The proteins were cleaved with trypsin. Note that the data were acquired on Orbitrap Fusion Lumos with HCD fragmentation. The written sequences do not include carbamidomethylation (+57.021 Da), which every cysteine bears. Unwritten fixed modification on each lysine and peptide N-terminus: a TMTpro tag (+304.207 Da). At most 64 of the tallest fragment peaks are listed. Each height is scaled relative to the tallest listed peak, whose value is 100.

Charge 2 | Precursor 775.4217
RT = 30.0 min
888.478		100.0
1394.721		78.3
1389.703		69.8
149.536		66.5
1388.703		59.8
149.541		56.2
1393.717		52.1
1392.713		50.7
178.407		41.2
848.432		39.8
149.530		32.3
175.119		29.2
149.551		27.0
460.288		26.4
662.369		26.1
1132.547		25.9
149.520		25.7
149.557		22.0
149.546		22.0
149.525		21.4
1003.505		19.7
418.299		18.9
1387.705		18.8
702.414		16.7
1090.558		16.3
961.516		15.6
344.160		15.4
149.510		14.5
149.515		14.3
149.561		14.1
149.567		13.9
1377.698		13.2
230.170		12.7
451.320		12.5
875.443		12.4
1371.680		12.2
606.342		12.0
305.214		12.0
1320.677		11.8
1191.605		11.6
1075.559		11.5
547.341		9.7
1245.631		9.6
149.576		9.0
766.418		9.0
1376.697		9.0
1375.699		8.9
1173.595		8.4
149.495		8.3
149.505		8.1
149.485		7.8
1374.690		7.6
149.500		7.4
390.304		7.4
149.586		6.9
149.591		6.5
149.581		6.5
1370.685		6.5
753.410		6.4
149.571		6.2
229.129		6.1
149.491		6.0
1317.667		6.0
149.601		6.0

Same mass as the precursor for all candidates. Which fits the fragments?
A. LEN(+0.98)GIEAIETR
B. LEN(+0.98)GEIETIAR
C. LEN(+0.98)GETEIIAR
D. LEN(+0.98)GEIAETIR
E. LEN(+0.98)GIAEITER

Answer: B
b and y ion matches: 8 for A, 13 for B, 10 for C, 10 for D and 7 for E.

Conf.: high
Peak identities: 175.12 is y1 +R, 460.29 is y4 +TIA, 702.41 is y6 +IE, 888.48 is y8 +GE, 1003.51 is y9 +N(+0.98), 1132.55 is y10 +E, 418.30 is b1 +L, 547.34 is b2 +E, 662.37 is b3 +N(+0.98), 848.43 is b5 +GE, 961.52 is b6 +I, 1090.56 is b7 +E, 1191.61 is b8 +T, 229.13 is y2-NH3, 1173.60 is b8-H2O, 390.30 is a1, 766.42 is parent-H2O(2+), 305.21 is cleaved tag